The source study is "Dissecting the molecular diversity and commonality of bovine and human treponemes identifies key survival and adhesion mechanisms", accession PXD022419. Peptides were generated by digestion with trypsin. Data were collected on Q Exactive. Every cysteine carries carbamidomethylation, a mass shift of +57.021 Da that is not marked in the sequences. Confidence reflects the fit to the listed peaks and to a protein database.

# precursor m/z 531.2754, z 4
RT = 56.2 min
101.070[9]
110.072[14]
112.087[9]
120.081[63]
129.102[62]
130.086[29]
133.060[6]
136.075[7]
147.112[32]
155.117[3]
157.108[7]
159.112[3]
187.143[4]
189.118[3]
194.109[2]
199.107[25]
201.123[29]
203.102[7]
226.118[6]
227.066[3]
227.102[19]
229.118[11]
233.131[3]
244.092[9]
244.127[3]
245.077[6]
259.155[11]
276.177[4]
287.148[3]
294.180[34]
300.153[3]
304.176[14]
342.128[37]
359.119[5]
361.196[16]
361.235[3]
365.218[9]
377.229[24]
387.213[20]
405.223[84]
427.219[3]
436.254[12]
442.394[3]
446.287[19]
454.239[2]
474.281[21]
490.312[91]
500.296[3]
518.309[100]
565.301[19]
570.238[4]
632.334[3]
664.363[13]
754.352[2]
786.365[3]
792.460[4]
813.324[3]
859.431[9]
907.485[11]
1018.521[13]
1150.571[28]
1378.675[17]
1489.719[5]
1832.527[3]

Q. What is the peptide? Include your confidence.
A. RFTLPEDIDQDKVEAAFK
Certainty: 99%

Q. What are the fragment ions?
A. 147.11 = y1; 294.18 = y2; 365.22 = y3; 436.25 = y4; 565.30 = y5; 664.36 = y6; 792.46 = y7; 907.49 = y8; 1150.57 = y10; 632.33 = y11^2; 1378.68 = y12; 304.18 = b2; 405.22 = b3; 518.31 = b4; 859.43 = b7; 129.10 = y1-18; 130.09 = y1-17; 1018.52 = y9-17; 1489.72 = y13-18; 287.15 = b2-17; 387.21 = b3-18; 194.11 = b3-18^2; 500.30 = b4-18; 276.18 = a2; 377.23 = a3; 490.31 = a4; 199.11 = int PE-28; 201.12 = int DI-28; 227.07 = int ED-18; 227.10 = int PE; 229.12 = int DI; 244.09 = int DQ; 244.13 = int DK; 245.08 = int ED; 300.15 = int VEA; 342.13 = int PED; 359.12 = int DQD; 570.24 = int PEDID; 101.07 = immonium Q; 112.09 = immonium R-17; 120.08 = immonium F

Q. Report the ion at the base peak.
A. What appears at m/z 518.309 is b4, namely the first 4 residues (RFTL), charge 1+.